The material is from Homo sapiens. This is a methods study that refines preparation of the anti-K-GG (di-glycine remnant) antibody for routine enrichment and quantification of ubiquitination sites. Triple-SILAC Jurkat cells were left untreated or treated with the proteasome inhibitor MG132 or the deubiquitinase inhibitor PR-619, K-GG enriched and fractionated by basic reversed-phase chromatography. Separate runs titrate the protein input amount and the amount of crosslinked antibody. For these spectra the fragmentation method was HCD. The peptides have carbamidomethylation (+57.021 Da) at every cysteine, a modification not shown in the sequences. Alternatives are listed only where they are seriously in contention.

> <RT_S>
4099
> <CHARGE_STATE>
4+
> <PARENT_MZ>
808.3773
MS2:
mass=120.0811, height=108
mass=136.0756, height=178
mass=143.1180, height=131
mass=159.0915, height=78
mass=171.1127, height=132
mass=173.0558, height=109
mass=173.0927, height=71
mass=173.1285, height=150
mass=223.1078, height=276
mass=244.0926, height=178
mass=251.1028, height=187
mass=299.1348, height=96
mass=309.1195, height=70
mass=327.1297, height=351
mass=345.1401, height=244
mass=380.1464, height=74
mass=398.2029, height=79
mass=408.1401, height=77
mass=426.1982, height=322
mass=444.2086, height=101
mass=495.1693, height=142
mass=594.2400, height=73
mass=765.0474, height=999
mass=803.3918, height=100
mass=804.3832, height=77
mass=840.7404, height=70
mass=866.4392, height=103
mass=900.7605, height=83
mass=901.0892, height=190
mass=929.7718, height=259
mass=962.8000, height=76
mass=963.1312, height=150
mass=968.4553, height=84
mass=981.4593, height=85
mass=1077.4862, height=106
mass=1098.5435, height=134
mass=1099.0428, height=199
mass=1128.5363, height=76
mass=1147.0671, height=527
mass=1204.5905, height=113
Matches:
* GDATVSYEDPPTAKAAVEWFDGKDFQ(+0.98)GSKL (90%)
Modifications: deamidation on Q26
Chemical formula: C145H212N34O50
Calculated mass: 3229.5092 Da
Precursor error: -9.0 ppm
Backbone bonds with an ion: 9 of 29
Species: Homo sapiens
Order not fixed by the main ion series: G1-D2, Y7-E8, P11-K23, D24-L30
Matched peaks: Imm-F = 120.0811 | Imm-Y = 136.0756 | internal-AV-CO = 143.1180 | Imm-W = 159.0915 | internal-AV = 171.1127 | b2 = 173.0558 | internal-AT = 173.0927 | internal-SY-CO = 223.1078 | b3 = 244.0926 | internal-SY = 251.1028 | b4-H2O = 327.1297 | b4 = 345.1401 | internal-SYE = 380.1464 | y7++ = 398.2029 | internal-YED = 408.1401 | b5-H2O = 426.1982 | b5 = 444.2086 | internal-SYED = 495.1693 | y21+++ = 765.0474 | y22+++ = 803.3918 | y24+++ = 900.7605 | y24+++ 13C = 901.0892 | y25+++ = 929.7718 | y26+++ = 962.8000 | y26+++ 13C = 963.1312 | y20++ = 1098.5435 | y20++ 13C = 1099.0428 | y21++ = 1147.0671 | y22++ = 1204.5905